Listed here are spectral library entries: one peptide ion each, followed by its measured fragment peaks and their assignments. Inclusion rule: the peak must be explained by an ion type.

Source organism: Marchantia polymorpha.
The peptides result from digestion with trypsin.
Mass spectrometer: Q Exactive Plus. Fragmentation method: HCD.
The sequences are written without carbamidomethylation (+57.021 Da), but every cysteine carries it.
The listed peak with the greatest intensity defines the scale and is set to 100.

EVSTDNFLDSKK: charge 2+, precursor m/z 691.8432
102.055 8 a1
120.081 7 imm(F)
129.102 15 y1-H2O
130.086 8 y1-NH3
147.112 16 y1
161.092 6 ST-CO internal
171.076 6 ST-H2O internal
189.087 6 ST internal
201.123 100 a2
211.107 14 b2-H2O
216.134 4 SK internal
229.118 24 b2
275.207 6 y2
298.139 13 b3-H2O
331.160 3 DSK internal
362.239 16 y3
477.267 14 y4
483.747 5 y8²⁺
534.271 7 y9²⁺
569.276 3 y10-NH3²⁺
577.787 31 y10²⁺
590.352 13 y5
627.325 4 y11²⁺
682.838 33 parent-H2O²⁺
737.421 8 y6
775.324 5 b7-H2O
834.440 4 y7-NH3
851.464 18 y7
949.455 4 y8-NH3
966.490 19 y8
1067.542 16 y9
1154.566 59 y10
P(correct): 0.99